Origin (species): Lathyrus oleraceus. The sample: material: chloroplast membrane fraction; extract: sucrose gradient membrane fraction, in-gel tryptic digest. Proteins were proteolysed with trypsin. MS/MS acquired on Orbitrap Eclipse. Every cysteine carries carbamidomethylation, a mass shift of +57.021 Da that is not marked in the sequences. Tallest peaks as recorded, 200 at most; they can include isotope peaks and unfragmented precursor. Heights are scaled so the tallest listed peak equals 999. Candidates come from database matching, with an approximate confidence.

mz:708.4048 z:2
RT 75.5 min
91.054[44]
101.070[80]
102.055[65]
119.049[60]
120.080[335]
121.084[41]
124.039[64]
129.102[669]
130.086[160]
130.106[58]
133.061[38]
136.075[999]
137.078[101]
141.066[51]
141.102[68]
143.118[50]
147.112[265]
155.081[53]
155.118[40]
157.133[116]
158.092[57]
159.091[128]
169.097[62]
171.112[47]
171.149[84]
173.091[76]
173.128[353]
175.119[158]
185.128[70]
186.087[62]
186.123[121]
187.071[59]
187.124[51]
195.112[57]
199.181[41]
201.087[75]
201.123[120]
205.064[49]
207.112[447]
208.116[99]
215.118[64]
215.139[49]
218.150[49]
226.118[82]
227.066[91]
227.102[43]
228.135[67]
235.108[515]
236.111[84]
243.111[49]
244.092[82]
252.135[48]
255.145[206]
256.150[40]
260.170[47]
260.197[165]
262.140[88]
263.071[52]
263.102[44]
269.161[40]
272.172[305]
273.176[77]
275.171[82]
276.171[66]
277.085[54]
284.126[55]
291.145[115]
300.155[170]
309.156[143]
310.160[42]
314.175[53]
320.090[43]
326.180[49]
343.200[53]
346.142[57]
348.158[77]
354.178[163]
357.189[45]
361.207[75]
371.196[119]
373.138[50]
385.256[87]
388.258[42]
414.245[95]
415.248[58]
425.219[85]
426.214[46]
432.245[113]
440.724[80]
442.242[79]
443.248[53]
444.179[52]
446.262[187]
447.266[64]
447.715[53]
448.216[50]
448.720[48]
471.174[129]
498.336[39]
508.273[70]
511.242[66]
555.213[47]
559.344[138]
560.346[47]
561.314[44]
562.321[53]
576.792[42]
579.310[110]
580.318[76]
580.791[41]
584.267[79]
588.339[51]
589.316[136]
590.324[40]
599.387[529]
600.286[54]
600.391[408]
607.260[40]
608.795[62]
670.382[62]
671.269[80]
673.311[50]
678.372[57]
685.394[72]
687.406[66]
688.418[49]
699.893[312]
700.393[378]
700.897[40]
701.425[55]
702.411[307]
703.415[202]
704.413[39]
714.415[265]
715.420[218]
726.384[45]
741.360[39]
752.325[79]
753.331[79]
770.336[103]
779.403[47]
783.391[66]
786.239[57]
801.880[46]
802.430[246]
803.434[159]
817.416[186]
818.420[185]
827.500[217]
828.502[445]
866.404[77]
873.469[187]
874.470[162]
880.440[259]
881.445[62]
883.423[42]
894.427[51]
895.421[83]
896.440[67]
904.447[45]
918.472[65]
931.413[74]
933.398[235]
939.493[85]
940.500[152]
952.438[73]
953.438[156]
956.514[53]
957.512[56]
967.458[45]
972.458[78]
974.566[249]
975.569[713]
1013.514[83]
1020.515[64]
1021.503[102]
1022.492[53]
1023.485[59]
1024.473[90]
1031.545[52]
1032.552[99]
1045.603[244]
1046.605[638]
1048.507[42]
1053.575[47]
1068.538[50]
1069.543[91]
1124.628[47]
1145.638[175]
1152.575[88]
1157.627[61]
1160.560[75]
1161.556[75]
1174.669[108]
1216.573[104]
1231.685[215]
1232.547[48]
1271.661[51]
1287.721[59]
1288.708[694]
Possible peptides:
1. KGGQAFLDTLLPR [99%]
Modified residues: none
Mass error: +1.3 ppm
Explained intensity: 25%
Backbone bonds with an ion: 10 of 12
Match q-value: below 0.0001
Source protein: Magnesium transporter (KIW84_057140, A0A9D4X523)
Position in protein: 203-215
Species: Pisum sativum
Precursor neutral mass: 1414.795 Da
Order not shown by the fragments: K1-G2, G3-Q4
Interpreted peaks: 101.070 = imm(Q) | 120.080 = imm(F) | 121.084 = imm(F) isotope | 158.092 = y1-NH3 | 169.097 = b2-NH3 | 175.119 = y1 | 186.123 = b2 | 226.118 = b3-NH3 | 243.111 = int GGQ | 255.145 = y2-NH3 | 256.150 = y2-NH3 isotope | 272.172 = y2 | 273.176 = y2 isotope | 354.178 = b4-NH3 | 385.256 = y3 | 414.245 = a5 | 415.248 = a5 isotope | 425.219 = b5-NH3 | 442.242 = b5 | 443.248 = int LDTL | 498.336 = y4 | 561.314 = a6 | 589.316 = b6 | 590.324 = b6 isotope | 599.387 = y5 | 600.391 = y5 isotope | 699.893 = precursor-NH3++ | 700.393 = precursor-NH3++ isotope | 700.897 = precursor-NH3++ 2nd isotope | 714.415 = y6 | 715.420 = y6 isotope | 817.416 = b8 | 818.420 = b8 isotope | 827.500 = y7 | 918.472 = b9 | 974.566 = y8 | 1031.545 = b10 | 1045.603 = y9